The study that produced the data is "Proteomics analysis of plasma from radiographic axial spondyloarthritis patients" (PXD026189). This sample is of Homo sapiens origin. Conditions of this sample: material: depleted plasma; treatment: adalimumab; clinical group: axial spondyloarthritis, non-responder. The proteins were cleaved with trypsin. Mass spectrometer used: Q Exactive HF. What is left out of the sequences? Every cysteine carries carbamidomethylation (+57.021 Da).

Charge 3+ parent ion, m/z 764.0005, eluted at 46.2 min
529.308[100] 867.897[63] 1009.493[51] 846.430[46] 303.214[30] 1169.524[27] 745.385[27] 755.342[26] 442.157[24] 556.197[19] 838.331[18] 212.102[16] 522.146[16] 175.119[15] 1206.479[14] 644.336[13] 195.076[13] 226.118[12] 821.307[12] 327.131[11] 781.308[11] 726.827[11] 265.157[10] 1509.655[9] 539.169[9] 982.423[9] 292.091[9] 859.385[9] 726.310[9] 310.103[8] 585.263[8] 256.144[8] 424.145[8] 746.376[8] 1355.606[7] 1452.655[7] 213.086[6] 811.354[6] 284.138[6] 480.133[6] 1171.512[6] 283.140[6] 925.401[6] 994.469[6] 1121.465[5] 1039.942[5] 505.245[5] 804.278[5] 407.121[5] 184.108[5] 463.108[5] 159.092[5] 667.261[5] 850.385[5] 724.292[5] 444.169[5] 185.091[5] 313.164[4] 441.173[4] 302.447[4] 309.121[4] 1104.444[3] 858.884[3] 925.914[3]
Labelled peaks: 529.308 is y4+, 867.897 is y14++, 1009.493 is y8+, 846.430 is y7+, 303.214 is y2+, 1169.524 is y9+, 745.385 is y6+, 755.342 is y12++, 442.157 is int. PDND, 556.197 is b5+, 838.331 is b8+, 212.102 is b2+, 175.119 is y1+, 644.336 is y5+, 195.076 is b2-NH3+, 226.118 is int. PQ, 821.307 is b8-NH3+, 327.131 is b3+, 781.308 is b7+, 726.827 is y11++, 265.157 is y4++, 539.169 is b5-NH3+, 982.423 is y16++, 859.385 is y14-NH3++, 310.103 is b3-NH3+, 585.263 is y9++, 256.144 is int. PW-CO, 424.145 is b4-NH3+, 1355.606 is y10+, 1452.655 is y11+, 213.086 is int. PD, 284.138 is int. PW, 283.140 is int. PQG, 1121.465 is b10+, 1039.942 is y17++, 505.245 is y8++, 184.108 is a2+, 159.092 is immonium W, 444.169 is int. PWC, 185.091 is int. PD-CO, 441.173 is b4+, 309.121 is b3-H2O+, 1104.444 is b10-NH3+, 858.884 is y14-H2O++
Candidates, best first:
- NPDNDPQGPWCYTTDPEKR (prob. 99%)
Error: +1.8 ppm
Intensity explained: 84%
Bonds covered: 15 of 18
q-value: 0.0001
Neutral mass: 2288.980 Da
Order not fixed by the main ion series: N1-P2, P6-Q7, P16-E17